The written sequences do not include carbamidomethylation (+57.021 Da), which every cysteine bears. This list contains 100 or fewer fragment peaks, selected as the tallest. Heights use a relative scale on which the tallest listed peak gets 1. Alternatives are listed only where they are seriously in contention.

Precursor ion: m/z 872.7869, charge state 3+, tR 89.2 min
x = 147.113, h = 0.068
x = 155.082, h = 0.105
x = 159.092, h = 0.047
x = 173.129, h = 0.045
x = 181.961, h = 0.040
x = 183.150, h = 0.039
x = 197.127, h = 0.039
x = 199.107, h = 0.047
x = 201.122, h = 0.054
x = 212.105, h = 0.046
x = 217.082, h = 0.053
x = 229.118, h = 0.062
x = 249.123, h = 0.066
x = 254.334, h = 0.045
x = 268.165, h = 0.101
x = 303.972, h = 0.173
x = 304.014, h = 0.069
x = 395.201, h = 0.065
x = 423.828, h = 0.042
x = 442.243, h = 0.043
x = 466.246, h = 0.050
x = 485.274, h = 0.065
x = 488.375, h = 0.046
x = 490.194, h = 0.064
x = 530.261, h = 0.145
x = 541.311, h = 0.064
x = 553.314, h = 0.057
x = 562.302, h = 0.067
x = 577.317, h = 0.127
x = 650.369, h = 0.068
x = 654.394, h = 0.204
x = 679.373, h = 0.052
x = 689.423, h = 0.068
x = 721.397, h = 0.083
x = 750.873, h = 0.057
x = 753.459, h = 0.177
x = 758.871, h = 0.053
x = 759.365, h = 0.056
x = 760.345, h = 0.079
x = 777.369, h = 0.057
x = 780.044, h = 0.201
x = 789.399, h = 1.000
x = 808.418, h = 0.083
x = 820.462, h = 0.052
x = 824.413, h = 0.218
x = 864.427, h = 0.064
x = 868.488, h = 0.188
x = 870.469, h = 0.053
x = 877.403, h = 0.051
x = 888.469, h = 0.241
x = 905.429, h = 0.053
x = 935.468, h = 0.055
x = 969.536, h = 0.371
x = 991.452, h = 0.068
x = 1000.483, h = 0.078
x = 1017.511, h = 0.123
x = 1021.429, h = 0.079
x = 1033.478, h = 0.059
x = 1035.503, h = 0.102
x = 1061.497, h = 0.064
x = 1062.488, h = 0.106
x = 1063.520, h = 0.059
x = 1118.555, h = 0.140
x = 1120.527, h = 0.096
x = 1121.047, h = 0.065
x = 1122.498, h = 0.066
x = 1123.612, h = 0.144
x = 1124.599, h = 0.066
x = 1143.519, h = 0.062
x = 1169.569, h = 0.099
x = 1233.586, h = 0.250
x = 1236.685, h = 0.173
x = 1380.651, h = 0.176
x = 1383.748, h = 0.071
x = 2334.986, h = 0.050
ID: GREVVIVDTPGLFDTEVPDSETLK (confident, 99%)
Modifications: none | Formula: C115H186N28O41 | Calculated mass: 2615.3330 Da | Precursor error: +2.2 ppm | Explained intensity: 62% | Cleavages seen: 15 of 23 | Stretches of unproven order: G1-V4, P10-G11, P18-D19, S20-L23
Peak labels: 147.113 y1, 155.082 internal PG, 197.127 internal VP, 199.107 internal TP, 201.122 internal EV-CO, 217.082 internal DT, 229.118 internal EV, 268.165 internal PGL, 395.201 y7^2, 442.243 b4, 485.274 b9^2, 530.261 internal PGLFD, 541.311 b5, 553.314 b11-H2O^2, 562.302 b11^2, 577.317 y5, 654.394 b6, 753.459 b7, 789.399 y7, 824.413 y15^2, 868.488 b8, 870.469 y8-H2O, 888.469 y8, 969.536 b9, 1000.483 y9-NH3, 1017.511 y9, 1118.555 y10, 1123.612 b11, 1233.586 y11, 1236.685 b12, 1380.651 y12, 1383.748 b13

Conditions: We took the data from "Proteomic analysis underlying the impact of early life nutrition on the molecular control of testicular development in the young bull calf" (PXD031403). The sample was taken from Bos taurus. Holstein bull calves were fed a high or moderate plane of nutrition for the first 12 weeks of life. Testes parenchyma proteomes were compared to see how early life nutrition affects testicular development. Recorded for this sample: material: testes parenchyma. Digestion protease: trypsin. Spectra were recorded on Q Exactive using HCD fragmentation.